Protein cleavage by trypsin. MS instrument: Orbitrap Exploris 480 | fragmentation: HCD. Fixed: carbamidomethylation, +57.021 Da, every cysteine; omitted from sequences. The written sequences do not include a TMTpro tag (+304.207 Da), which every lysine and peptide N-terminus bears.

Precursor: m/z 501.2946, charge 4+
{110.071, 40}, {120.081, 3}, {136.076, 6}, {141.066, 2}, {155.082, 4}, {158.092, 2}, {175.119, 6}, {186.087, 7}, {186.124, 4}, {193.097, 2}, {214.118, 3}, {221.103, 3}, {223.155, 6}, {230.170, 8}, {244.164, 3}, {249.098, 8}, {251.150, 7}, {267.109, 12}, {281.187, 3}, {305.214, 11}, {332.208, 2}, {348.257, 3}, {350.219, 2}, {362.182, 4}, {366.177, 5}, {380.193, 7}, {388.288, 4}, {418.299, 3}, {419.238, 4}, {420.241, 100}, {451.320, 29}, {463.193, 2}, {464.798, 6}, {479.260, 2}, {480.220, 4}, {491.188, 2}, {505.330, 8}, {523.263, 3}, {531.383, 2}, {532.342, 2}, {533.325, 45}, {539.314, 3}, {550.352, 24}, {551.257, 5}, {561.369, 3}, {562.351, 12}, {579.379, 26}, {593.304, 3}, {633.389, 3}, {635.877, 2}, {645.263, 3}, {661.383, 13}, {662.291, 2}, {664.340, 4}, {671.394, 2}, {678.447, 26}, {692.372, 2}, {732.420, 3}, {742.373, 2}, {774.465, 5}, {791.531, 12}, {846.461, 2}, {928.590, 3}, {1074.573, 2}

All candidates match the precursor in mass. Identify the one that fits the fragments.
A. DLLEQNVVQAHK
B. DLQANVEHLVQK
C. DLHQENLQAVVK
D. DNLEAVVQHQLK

DLQANVEHLVQK, choice B.

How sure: 99%
Annotated peaks:
  420.241 b1
  533.325 b2
  110.071 imm(H)
  451.320 y1
  678.447 y3
  579.379 y2
  661.383 b3
  791.531 y4
  562.351 y2-NH3
  267.109 internal EH
  305.214 tag ion
  249.098 internal EH-H2O
  505.330 a2
  251.150 internal HL
  380.193 internal EHL
  186.087 internal AN
  223.155 internal HL-CO
  464.798 y5^2+
  366.177 internal VEH
  480.220 internal NVEH
  186.124 internal NV-CO
  362.182 internal EHL-H2O
  732.420 b4
  928.590 y5
  633.389 a3
  561.369 y2-H2O
  214.118 internal NV
  479.260 internal VEHL
  635.877 y8^2+
  846.461 b5
  158.092 internal AN-CO
  350.219 internal HLV
  1074.573 b7
  671.394 y9^2+